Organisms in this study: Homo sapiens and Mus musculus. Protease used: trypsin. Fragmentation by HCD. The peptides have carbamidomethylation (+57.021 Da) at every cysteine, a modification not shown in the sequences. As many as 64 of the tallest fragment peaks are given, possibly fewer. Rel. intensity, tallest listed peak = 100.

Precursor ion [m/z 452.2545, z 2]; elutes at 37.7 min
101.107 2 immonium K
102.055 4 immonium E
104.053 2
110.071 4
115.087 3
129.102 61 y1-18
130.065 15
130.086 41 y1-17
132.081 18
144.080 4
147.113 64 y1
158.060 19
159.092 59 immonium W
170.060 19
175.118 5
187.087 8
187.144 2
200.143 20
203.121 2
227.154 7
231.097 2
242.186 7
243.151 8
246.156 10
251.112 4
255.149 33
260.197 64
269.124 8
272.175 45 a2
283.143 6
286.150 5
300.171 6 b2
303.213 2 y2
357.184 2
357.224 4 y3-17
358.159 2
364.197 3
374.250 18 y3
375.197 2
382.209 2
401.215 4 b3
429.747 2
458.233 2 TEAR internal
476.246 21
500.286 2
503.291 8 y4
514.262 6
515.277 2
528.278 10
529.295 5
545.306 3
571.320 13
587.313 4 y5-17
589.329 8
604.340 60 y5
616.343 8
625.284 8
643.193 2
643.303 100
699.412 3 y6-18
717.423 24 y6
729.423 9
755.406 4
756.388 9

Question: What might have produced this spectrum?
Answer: WLTEARK
Match confidence: 0.99

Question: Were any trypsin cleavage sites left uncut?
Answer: 1, after R6.

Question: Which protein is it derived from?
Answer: Gag-Pol polyprotein (gag-pro-pol, G4V4Z1, Mus musculus), residues 936 to 942; it is shared, with other genes numbering 7.